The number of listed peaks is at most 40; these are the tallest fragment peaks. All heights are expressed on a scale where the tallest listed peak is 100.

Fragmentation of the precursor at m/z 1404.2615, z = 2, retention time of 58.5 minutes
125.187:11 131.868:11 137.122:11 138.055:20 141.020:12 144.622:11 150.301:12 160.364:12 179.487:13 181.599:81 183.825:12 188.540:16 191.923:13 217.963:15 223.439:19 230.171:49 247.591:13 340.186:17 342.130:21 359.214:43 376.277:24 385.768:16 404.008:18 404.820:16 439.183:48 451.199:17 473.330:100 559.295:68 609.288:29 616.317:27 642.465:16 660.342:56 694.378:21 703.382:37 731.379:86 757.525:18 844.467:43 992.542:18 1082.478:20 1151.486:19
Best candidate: [TMT6plex]-EAETALPIEMDLAPPEDVALPK[TMT6plex] (very likely)
Modifications: a TMT 6/10/11-plex tag on the N-terminus and a TMT 6/10/11-plex tag on K22; Molecular formula: C120[13C]8H209N25[15N]2O40S; Monoisotopic mass: 2806.5080 Da; Matched intensity: 56%; Bonds covered: 7 of 21; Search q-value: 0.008; Protein: Microtubule-associated protein 4 (Map4, Q5M7W5); Residues: 354-375; Taxon: Rattus norvegicus
Marked peaks: 230.17 = intact tag | 340.19 = internal PIE | 342.13 = internal PED | 359.21 = b1 | 376.28 = y1 | 439.18 = internal PPED | 473.33 = y2 | 559.30 = b3 | 609.29 = internal PPEDVA | 660.34 = b4 | 703.38 = a5 | 731.38 = b5 | 844.47 = b6

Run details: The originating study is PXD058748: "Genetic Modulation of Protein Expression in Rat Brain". Taxonomy: Rattus norvegicus. Experimental condition: material: whole brain. Protease: trypsin. How were the spectra acquired? On Orbitrap Fusion, using HCD.